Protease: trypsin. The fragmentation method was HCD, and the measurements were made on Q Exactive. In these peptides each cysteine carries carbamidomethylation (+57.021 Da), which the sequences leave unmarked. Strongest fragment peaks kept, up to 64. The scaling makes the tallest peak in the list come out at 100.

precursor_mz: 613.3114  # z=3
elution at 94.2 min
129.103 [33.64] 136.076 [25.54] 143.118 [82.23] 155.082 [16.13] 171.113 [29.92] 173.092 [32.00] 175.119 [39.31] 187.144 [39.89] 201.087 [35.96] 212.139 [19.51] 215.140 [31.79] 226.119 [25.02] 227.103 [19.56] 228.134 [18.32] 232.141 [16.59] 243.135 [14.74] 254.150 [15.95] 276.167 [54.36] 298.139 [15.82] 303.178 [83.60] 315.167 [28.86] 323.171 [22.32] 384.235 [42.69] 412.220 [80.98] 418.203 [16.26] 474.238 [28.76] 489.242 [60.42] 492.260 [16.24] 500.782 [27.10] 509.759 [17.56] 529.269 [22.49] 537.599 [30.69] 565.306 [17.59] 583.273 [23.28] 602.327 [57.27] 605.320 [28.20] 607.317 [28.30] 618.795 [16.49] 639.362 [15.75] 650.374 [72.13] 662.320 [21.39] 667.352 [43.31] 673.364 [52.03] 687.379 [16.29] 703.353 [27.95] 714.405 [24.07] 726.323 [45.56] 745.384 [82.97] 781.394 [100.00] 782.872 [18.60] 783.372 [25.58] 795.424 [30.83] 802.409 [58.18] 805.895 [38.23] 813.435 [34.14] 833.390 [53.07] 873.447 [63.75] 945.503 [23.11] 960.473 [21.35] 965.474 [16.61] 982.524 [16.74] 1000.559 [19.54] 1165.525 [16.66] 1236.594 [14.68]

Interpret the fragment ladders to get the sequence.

Charge 3+ and m/z 613.3114 put the neutral mass of the precursor at 1836.912 Da.

y series, read from the C-terminus, beginning at water plus a proton (19.018):
y1 175.119: +156.101 = R
y2 303.178: +128.059 = Q
y3 418.203: +115.025 = D
y4 489.242: +71.039 = A
y5 602.327: +113.085 = L/I
y6 673.364: +71.037 = A
y7 802.409: +129.045 = E
y8 873.447: +71.038 = A
y9 960.473: +87.026 = S
Interval from the last y ion to the full peptide (MH+): 877.45 = an unread stretch

From a start of one proton (1.007), the b ions read from the N-terminal end:
b ion 384.235: +383.228 = an unread stretch
b ion 667.352: +283.117 = a gap that could be P + W
b ion 781.394: +114.042 = N
b ion 965.474: +184.080 = a gap that could be P + S
b ion 1236.594: +271.120 = a gap that could be D + R

Joining the ladders at b 781.394 and y 960.473: 97.06 = P

So far the sequence reads (383.228 Da)(283.117 Da)NPSAEALADQR, with masses in place of the unread parts. L is written for L/I.

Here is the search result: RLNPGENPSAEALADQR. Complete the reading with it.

RLN accounts for the 383.228 gap (calc. 383.228).
PGE accounts for the 283.117 gap (calc. 283.117).
Whole peptide: calculated 1836.908 Da, measured 1836.912.

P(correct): 99%
Ion assignments:
175.119,y1
303.178,y2
418.203,y3
489.242,y4
602.327,y5
673.364,y6
802.409,y7
873.447,y8
960.473,y9
529.269,y10++
384.235,b3
667.352,b6
781.394,b7
965.474,b9
1236.594,b12
618.795,b12++
232.141,b4-H2O++
474.238,b9-H2O++
509.759,b10-H2O++
639.362,a6